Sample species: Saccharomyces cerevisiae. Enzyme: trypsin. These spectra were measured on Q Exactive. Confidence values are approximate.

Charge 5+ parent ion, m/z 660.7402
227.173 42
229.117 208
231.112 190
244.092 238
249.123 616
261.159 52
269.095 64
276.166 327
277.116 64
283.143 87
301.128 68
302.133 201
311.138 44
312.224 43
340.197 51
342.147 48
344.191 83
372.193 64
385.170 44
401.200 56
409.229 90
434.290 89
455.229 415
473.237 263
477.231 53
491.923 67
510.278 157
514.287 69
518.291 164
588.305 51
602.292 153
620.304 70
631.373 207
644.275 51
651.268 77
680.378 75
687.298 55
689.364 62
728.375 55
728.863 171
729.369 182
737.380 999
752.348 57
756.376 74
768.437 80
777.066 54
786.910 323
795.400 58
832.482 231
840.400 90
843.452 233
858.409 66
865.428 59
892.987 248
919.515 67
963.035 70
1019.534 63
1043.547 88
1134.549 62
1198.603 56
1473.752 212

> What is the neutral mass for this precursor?
3298.665 Da [(m/z − 1.00728) × 5].

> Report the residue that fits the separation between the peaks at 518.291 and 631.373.
Subtraction gives 113.082, which matches the residue mass of leucine or isoleucine (L/I) (113.084).

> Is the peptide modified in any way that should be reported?
No, none.

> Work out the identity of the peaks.
* 276.166 = y(2)
* 518.291 = y(4)
* 631.373 = y(5)
* 768.437 = y(6)
* 1019.534 = y(8)
* 510.278 = y(8)++
* 1134.549 = y(9)
* 1473.752 = y(12)
* 737.380 = y(12)++
* 491.923 = y(12)+++
* 786.910 = y(13)++
* 843.452 = y(14)++
* 892.987 = y(15)++
* 1043.547 = y(18)++
* 777.066 = y(20)+++
* 277.116 = b(2)
* 858.409 = b(7)
* 728.375 = y(12)-H2O++
* 728.863 = y(12)-NH3++
* 372.193 = b(3)-H2O
* 473.237 = b(4)-H2O
* 620.304 = b(5)-H2O
* 840.400 = b(7)-H2O
* 249.123 = a(2)
* 227.173 = internal LL
* 244.092 = internal NE
* 261.159 = internal FL
* 283.143 = internal FY-CO
* 302.133 = internal SDV
* 311.138 = internal FY
* 312.224 = internal VVL
* 340.197 = internal PNK
* 401.200 = internal SDVV
* 729.369 = y(12)-NH3++ M+1

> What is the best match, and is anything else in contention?
EFLTFYGLNESDVVLVPNKDNHHLLETR
How sure: very high, 99%